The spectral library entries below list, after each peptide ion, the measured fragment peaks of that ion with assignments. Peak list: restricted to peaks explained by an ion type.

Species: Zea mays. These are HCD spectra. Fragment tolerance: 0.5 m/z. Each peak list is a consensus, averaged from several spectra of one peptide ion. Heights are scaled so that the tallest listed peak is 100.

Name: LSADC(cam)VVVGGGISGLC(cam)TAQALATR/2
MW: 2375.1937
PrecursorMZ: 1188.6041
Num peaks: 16
175.2 23 y_1
272.2 41 b_3
347.3 24 y_3
387.3 28 b_4
442.3 20 y_4-18
531.4 25 y_5
991.7 28 y_9
1161.6 24 y_11
1248.7 58 y_12
1249.8 21 y_12 iso1
1476.0 33 y_15
1532.9 100 y_16
1533.9 55 y_16 iso1
1632.0 68 y_17
1633.0 42 y_17 iso1
1731.2 33 y_18
Assignment confidence: almost certain

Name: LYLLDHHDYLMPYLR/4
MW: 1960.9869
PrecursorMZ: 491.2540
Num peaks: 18
175.2 59 y_1
288.2 39 y_2
390.3 31 b_3
391.3 11 b_3 iso1
530.4 10 y_4-18
531.4 24 y_4-17
586.0 100 b_9(2+)
618.4 26 b_5
642.6 25 b_10(2+)
894.5 60 b_14(2+)
955.6 4 y_7
956.7 2 y_7 iso1
989.6 6 b_8-18
1007.6 49 b_8
1008.6 27 b_8 iso1
1070.7 3 y_8
1170.6 30 b_9
1171.7 16 b_9 iso1
Assignment confidence: almost certain

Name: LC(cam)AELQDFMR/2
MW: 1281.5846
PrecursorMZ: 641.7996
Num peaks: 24
175.1 10 y_1
246.2 10 a_2
257.2 11 b_2-17
289.2 2 y_2-17
306.2 4 y_2
345.2 8 b_3
436.3 2 y_3-17
453.3 22 y_3
474.3 6 b_4
568.4 14 y_4
585.5 3 y_9(2+)
678.4 2 y_5-18
679.4 5 y_5-17
696.4 27 y_5
809.5 39 y_6
810.5 12 y_6 iso1
920.5 5 y_7-18
938.5 38 y_7
939.5 11 y_7 iso1
992.5 3 y_8-17
1009.6 100 y_8
1010.6 33 y_8 iso1
1169.6 13 y_9
1170.6 4 y_9 iso1
Assignment confidence: almost certain